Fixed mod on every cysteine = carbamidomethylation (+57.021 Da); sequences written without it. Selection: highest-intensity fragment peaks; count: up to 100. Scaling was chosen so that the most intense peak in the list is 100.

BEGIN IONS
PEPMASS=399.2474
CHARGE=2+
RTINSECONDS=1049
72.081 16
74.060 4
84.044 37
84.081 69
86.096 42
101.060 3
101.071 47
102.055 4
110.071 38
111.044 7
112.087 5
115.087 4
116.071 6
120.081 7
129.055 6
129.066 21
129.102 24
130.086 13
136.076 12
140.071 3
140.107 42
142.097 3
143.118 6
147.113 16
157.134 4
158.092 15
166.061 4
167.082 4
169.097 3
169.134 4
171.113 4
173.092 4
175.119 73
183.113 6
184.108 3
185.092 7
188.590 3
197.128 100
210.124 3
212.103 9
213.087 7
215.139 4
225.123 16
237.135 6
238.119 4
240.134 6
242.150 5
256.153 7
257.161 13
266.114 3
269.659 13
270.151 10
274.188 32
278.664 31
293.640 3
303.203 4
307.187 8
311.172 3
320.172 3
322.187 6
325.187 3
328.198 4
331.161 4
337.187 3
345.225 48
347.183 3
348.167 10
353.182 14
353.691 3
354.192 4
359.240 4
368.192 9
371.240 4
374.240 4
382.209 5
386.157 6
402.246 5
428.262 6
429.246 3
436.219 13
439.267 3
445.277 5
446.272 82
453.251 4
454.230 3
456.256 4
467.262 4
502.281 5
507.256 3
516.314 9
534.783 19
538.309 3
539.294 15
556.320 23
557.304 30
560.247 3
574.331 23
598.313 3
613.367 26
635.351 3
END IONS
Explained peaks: [(147.113, "y1 +K"), (303.203, "y3 +GV"), (374.240, "y4 +A"), (445.277, "y5 +A"), (516.314, "y6 +A"), (613.367, "y7 +P"), (307.187, "y7++"), (129.102, "y1-H2O"), (130.086, "y1-NH3"), (157.134, "a1"), (72.081, "immonium V"), (84.081, "immonium K-NH3")]
Best candidate: K(+56.03)PAAAGVK - 40%; alternatively anything else - 60%
Measured neutral mass: 796.480 Da

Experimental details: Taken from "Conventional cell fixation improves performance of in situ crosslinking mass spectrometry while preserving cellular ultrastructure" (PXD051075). The study's record names Escherichia coli and Homo sapiens. Sample conditions: strain: A549; material: cells; treatment: 4% formaldehyde fixation; dose: 1 mM labeling reagent; time: 30 min labeling; medium: Ham's F-12K with 10% FBS. Proteins were cut into peptides with trypsin. The spectra come from Orbitrap Eclipse, and fragmentation was by HCD.